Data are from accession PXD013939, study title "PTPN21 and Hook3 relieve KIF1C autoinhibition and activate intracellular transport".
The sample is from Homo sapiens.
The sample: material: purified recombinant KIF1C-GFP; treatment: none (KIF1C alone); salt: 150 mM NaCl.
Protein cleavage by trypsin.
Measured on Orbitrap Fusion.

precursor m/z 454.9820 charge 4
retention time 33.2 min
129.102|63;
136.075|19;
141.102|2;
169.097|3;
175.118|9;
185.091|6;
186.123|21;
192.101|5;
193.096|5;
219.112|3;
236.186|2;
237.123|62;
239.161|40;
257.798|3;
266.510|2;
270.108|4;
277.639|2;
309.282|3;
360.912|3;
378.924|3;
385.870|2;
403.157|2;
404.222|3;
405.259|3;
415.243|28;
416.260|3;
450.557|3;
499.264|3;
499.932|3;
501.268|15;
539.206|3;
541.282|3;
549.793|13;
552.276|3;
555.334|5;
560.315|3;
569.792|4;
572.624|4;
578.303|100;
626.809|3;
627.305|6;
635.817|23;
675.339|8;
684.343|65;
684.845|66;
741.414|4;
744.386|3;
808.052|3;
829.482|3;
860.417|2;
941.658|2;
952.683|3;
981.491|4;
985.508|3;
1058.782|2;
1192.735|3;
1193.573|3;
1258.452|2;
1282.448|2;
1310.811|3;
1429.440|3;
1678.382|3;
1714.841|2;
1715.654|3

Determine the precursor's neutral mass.
Neutral mass: 1815.899 Da; formula: (m/z − 1.00728) × 4.

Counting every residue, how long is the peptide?
It contains 17 residues.

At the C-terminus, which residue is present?
That is arginine (R).

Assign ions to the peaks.
y1 +R (175.118), y4 +AVA (416.260), y7 +AWR (829.482), y7++ (415.243), y9++ +GD (501.268), y10++ +P (549.793), y11++ +G (578.303), y11+++ (385.870), y12++ +D (635.817), y13++ +P (684.343), y14+++ +K (499.264), y16+++ +YG (572.624), y5-NH3 (555.334), y6-NH3 (741.414), y10-NH3++ (541.282), y11-NH3++ (569.792), y12-H2O++ (626.809), y12-NH3++ (627.305), y13-H2O++ (675.339), a2 (237.123), GK internal (186.123), PDG internal (270.108), PDGPGD internal (539.206), imm. Y (136.075), y13++ iso1 (684.845)

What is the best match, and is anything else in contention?
TYGKPDGPGDAWRAVAR (99%)

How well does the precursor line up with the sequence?
The calculated value is m/z 454.9827, and the resulting error is -1.5 ppm.